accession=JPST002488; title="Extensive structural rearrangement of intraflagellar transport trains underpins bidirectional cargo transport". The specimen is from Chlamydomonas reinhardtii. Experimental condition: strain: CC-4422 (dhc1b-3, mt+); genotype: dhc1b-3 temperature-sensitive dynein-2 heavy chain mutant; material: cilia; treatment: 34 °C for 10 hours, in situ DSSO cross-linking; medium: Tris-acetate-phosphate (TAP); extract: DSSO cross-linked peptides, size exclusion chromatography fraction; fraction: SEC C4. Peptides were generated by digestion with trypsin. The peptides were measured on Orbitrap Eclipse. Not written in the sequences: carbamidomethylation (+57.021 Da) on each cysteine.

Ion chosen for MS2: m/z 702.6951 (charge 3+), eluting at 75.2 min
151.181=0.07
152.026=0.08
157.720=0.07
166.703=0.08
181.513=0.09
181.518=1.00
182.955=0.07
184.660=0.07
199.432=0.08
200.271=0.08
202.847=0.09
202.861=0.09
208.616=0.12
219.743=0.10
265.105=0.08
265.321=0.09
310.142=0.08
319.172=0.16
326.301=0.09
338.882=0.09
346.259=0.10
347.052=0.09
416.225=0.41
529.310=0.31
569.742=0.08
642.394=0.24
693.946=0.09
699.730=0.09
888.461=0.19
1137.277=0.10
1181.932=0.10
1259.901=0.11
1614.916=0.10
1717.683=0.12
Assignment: LFKDVLQCDVDMLLPGSR
ID confidence: 0.90
PTMs: only the fixed ones
Elemental formula: C92H152N24O28S2
Mass error: -0.7 ppm
Intensity explained: 30%
Backbone bonds with an ion: 5 of 17
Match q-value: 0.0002
Residues whose order the peaks leave open: L1-V10, D11-M12, G16-R18
Assigned peaks:
319.17  y(3)
416.23  y(4)
208.62  y(4)++
529.31  y(5)
642.39  y(6)
888.46  y(8)